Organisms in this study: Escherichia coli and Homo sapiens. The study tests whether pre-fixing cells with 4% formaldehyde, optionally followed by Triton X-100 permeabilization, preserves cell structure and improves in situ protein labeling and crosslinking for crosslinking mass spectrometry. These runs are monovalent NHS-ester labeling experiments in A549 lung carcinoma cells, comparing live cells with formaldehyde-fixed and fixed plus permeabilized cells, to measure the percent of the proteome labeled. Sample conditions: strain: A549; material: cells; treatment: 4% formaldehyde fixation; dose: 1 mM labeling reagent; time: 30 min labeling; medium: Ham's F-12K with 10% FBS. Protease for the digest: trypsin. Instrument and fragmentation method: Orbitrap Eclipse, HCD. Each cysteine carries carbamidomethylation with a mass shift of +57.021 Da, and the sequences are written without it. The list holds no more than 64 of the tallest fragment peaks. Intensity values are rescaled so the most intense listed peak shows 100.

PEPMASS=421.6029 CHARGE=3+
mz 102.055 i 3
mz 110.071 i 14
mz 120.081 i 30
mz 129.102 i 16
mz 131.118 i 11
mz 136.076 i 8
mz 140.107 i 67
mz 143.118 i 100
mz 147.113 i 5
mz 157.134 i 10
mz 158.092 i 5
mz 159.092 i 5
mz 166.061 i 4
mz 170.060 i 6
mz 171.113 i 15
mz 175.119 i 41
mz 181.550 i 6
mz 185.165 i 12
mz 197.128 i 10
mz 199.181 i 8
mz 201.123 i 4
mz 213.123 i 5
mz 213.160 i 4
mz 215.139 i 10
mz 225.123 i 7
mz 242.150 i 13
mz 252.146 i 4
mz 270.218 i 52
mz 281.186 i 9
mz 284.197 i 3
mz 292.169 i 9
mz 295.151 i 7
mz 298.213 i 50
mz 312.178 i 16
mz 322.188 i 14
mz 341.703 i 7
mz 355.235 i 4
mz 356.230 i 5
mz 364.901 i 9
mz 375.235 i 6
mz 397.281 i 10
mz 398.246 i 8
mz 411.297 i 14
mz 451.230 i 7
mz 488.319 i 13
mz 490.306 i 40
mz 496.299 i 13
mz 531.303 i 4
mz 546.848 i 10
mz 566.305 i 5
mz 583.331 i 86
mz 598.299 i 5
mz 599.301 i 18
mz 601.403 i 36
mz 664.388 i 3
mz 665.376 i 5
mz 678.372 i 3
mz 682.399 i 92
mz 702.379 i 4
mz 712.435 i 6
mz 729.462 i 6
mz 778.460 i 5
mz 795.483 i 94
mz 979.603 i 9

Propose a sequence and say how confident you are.
GLIK[Propionyl]LVSK[Propionyl]HR - probable, 90%

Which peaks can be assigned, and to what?
110.071 (immonium H); 143.118 (a2); 158.092 (y1-NH3); 171.113 (b2); 175.119 (y1); 185.165 (internal LV-CO); 213.160 (internal LV); 270.218 (internal IK[Propionyl]-CO); 284.197 (b3); 292.169 (y4++); 295.151 (y2-NH3); 298.213 (internal IK[Propionyl]); 312.178 (y2); 322.188 (internal K[Propionyl]H); 341.703 (y5++); 364.901 (y8+++); 397.281 (internal K[Propionyl]LV); 398.246 (y6++); 411.297 (internal LIK[Propionyl]); 490.306 (y7++); 496.299 (y3); 546.848 (y8++); 566.305 (y4-NH3); 583.331 (y4); 664.388 (y5-H2O); 665.376 (y5-NH3); 682.399 (y5); 778.460 (y6-NH3); 795.483 (y6); 979.603 (y7)